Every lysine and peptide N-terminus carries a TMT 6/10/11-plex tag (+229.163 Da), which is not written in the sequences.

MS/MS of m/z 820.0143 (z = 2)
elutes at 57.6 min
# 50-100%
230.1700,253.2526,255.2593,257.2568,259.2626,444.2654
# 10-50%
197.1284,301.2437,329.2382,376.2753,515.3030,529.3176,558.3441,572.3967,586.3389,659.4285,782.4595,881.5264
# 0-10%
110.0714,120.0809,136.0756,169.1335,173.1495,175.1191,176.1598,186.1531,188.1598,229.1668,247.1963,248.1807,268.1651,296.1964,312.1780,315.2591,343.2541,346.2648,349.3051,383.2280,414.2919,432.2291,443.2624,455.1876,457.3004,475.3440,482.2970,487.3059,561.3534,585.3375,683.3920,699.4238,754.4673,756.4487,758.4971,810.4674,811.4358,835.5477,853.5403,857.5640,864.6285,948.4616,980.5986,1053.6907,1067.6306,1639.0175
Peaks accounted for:
376.2753	y1
475.3440	y2
572.3967	y3
659.4285	y4
758.4971	y5
857.5640	y6
1053.6907	y8
329.2382	b1
444.2654	b2
515.3030	b3
586.3389	b4
683.3920	b5
782.4595	b6
881.5264	b7
980.5986	b8
1067.6306	b9
301.2437	a1
487.3059	a3
558.3441	a4
754.4673	a6
1639.0175	prec
268.1651	internal APV
296.1964	internal PVV
383.2280	internal VVSP
482.2970	internal PVVVS
230.1700	intact tag
Proposed sequence: VDAAPVVVSPVK, confident
PTMs: only the fixed ones | Calculated mass: 1638.0122 Da | Mass error: +1.1 ppm | Matched intensity: 52% | Backbone bonds with an ion: 11 of 11 | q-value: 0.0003 | Stretches of unproven order: none

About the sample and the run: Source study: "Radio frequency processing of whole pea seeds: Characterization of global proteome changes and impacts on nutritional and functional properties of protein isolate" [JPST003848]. The sample material stems from Lathyrus oleraceus subsp. oleraceus. Experimental condition: material: seed protein isolate. Proteolytic enzyme: trypsin. The mass spectrometer used for acquisition was Q Exactive.